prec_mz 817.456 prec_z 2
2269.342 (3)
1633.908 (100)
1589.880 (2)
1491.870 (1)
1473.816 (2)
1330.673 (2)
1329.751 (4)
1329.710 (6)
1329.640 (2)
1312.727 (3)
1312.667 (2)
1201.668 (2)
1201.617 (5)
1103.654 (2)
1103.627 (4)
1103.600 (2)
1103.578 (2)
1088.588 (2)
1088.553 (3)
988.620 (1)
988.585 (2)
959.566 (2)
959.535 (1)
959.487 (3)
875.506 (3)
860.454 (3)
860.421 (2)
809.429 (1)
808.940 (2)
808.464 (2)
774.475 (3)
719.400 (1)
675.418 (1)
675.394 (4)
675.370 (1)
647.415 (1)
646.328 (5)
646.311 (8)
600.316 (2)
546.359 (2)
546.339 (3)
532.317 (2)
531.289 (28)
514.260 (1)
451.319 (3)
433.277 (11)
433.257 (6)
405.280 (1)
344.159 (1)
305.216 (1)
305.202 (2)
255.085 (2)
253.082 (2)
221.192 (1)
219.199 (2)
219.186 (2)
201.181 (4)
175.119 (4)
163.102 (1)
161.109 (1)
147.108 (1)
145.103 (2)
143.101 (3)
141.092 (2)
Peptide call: [+304.2054]-QLEVTIN[+0.9840]GIGER (0.99)
Calculated monoisotopic mass: 1632.8990 Da | Matched intensity: 65% | Cleavages seen: 8 of 11 | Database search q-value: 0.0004 | Precursor neutral mass: 1632.897 Da | Residues the ladder does not order: G8-E11
Fragment annotation:
2269.342 (3) = ?
1633.908 (100) = prec
1589.880 (2) = ?
1491.870 (1) = ?
1473.816 (2) = ?
1330.673 (2) = ?
1329.751 (4) = ?
1329.710 (6) = ?
1329.640 (2) = ?
1312.727 (3) = b10-H2O
1312.667 (2) = ?
1201.668 (2) = ?
1201.617 (5) = ?
1103.654 (2) = ?
1103.627 (4) = b7
1103.600 (2) = ?
1103.578 (2) = ?
1088.588 (2) = ?
1088.553 (3) = y10
988.620 (1) = ?
988.585 (2) = b6
959.566 (2) = ?
959.535 (1) = y9
959.487 (3) = ?
875.506 (3) = b5
860.454 (3) = y8
860.421 (2) = ?
809.429 (1) = ?
808.940 (2) = prec-NH3^2+
808.464 (2) = prec-H2O^2+
774.475 (3) = b4
719.400 (1) = ?
675.418 (1) = ?
675.394 (4) = b3
675.370 (1) = ?
647.415 (1) = a3
646.328 (5) = ?
646.311 (8) = y6
600.316 (2) = ?
546.359 (2) = b2
546.339 (3) = ?
532.317 (2) = ?
531.289 (28) = y5
514.260 (1) = y5-NH3
451.319 (3) = ?
433.277 (11) = b1
433.257 (6) = ?
405.280 (1) = a1
344.159 (1) = y3-NH3
305.216 (1) = ?
305.202 (2) = ?
255.085 (2) = ?
253.082 (2) = ?
221.192 (1) = ?
219.199 (2) = ?
219.186 (2) = ?
201.181 (4) = ?
175.119 (4) = y1
163.102 (1) = ?
161.109 (1) = ?
147.108 (1) = ?
145.103 (2) = ?
143.101 (3) = ?
141.092 (2) = ?

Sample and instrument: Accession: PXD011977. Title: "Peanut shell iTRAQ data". The sample was sourced from Arachis hypogaea. Experimental condition: run type: fraction series; material: shell; extract: high-pH reversed-phase peptide fraction; itraq channels: mixed treatment conditions. The sample was digested using trypsin. These spectra were measured on TripleTOF 5600.